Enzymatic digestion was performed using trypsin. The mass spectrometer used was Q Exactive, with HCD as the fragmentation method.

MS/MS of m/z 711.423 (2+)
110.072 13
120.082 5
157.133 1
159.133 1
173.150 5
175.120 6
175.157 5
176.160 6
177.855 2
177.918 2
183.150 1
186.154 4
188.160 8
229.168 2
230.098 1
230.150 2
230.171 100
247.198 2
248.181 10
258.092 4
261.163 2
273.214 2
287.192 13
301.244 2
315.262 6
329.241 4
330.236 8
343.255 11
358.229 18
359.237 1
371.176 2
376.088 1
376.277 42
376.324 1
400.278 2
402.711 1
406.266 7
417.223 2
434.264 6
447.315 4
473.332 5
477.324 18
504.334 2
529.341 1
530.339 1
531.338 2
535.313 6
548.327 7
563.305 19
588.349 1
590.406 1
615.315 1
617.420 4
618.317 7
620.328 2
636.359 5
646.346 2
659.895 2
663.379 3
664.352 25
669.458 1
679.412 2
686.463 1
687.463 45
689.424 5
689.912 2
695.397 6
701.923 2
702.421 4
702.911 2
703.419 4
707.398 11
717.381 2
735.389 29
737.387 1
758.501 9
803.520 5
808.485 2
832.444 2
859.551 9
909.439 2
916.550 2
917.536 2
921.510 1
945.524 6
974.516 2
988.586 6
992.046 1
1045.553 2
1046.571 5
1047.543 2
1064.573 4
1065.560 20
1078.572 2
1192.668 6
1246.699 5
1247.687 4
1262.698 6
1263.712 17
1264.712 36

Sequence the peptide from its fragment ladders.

The precursor sits at m/z 711.423 with charge 2+, so the neutral mass is 1420.831 Da.

y-ion ladder, read starting at the C-terminus, from H2O plus a proton (19.018):
y1 376.277: +357.259 = K(+229.16)
y2 477.324: +101.047 = T
y3 590.406: +113.082 = L/I
y4 687.463: +97.057 = P
y5 758.501: +71.038 = A
y6 859.551: +101.050 = T
y7 988.586: +129.035 = E
Spacing between the final y ion and MH+: 433.25 = a gap, perhaps F + G, after taking off the terminal +229.16

Reading from the N-terminal end, the b series starts at a proton (1.007):
b1 287.192: +286.185 = G with the terminal +229.16
b2 434.264: +147.072 = F
b3 563.305: +129.041 = E
b4 664.352: +101.047 = T
b5 735.389: +71.037 = A
b6 832.444: +97.055 = P
b7 945.524: +113.080 = L/I
b8 1046.571: +101.047 = T
Final b -> MH+ less water: 357.26 = K(+229.16)

Assigned peptide [TMT6plex]-GFETAPLTK[TMT6plex], theoretical mass 1420.833 Da. Caveat: nothing in these steps tells L from I.

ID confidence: firm
Peak labels:
- immonium F, 120.082
- cleaved tag, 230.171
- b1, 287.192
- y1, 376.277
- a2, 406.266
- b2, 434.264
- y2, 477.324
- a3, 535.313
- b3, 563.305
- y3, 590.406
- a4, 636.359
- b4-H2O, 646.346
- b4, 664.352
- y4-H2O, 669.458
- y4, 687.463
- precursor-H2O++, 702.421
- precursor-NH3++, 702.911
- a5, 707.398
- b5-H2O, 717.381
- b5, 735.389
- y5, 758.501
- b6, 832.444
- y6, 859.551
- a7, 917.536
- b7, 945.524
- y7, 988.586
- b8, 1046.571